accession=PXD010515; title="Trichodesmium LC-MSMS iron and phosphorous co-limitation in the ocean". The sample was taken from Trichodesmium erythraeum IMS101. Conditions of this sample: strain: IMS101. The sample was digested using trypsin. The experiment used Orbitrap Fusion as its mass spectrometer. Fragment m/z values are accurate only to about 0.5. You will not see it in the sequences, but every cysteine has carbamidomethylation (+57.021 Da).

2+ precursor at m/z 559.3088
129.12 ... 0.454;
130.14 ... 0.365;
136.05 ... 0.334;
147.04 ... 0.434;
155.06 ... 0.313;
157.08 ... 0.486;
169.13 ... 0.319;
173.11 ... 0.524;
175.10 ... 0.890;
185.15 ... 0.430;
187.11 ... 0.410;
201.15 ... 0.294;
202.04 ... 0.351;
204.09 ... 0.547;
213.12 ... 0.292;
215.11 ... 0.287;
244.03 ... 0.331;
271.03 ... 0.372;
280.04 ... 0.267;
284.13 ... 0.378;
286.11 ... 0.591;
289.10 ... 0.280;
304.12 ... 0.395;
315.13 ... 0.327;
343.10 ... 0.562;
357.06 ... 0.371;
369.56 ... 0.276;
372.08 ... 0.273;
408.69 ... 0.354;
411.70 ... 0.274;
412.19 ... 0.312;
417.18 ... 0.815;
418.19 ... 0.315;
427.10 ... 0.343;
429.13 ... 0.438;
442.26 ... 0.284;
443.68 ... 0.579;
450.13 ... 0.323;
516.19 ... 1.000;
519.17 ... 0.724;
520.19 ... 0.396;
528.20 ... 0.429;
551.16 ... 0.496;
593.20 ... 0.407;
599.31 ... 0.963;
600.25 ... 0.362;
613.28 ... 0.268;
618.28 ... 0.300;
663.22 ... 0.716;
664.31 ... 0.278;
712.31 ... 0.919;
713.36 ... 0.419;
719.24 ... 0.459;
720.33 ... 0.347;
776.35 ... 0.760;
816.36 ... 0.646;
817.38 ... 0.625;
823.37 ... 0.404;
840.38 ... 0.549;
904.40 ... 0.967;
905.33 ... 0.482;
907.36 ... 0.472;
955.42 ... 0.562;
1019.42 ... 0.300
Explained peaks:
147.04  y1
173.11  a2
201.15  b2
204.09  y2
284.13  b3-H2O
408.69  y8^2
519.17  y5
599.31  b6
600.25  b6+i
618.28  y6
719.24  y7
816.36  y8
Assignment: LSTPTVSIDGK, 99%
Elemental formula: C48H84N12O18; Theoretical neutral mass: 1116.6027 Da; Cleavages seen: 7 of 10; Protein match: Peptidase M23B (Tery_1170, Q116P3); Position in protein: 60-70